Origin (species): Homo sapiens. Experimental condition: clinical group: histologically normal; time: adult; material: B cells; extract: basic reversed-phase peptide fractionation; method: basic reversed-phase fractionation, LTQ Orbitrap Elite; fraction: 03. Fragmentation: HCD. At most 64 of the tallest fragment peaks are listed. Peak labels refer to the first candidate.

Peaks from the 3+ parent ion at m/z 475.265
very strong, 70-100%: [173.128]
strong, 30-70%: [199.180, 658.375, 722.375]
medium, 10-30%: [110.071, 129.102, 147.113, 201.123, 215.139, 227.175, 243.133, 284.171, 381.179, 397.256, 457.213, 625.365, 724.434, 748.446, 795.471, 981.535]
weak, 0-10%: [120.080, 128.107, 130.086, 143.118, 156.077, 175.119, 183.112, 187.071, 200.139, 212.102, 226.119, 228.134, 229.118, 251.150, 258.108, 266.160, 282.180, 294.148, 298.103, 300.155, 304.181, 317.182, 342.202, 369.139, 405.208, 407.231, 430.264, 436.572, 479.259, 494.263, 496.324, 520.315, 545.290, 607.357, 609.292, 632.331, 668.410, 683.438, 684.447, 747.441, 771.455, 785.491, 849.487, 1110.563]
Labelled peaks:
y1	147.11
y2	284.17
y3	397.26
y4	496.32
y5	625.37
y6	724.43
y7	795.47
y9	981.54
b2	201.12
y1-18	129.10
y1-17	130.09
y2-18	266.16
y5-18	607.36
y5-18^2+	304.18
b2-18	183.11
a2	173.13
internal-GEA	258.11
internal-LEG	300.16
internal-EVI	342.20
internal-EVIH	479.26
imm H	110.07
Interpretation: SLLEGEAVEVIHK
Estimated confidence: confident, 99%
Modified residues: none
Chemical formula: C63H106N16O21
Matched intensity: 44%
Backbone bonds with an ion: 9 of 12
Measured neutral mass: 1422.773 Da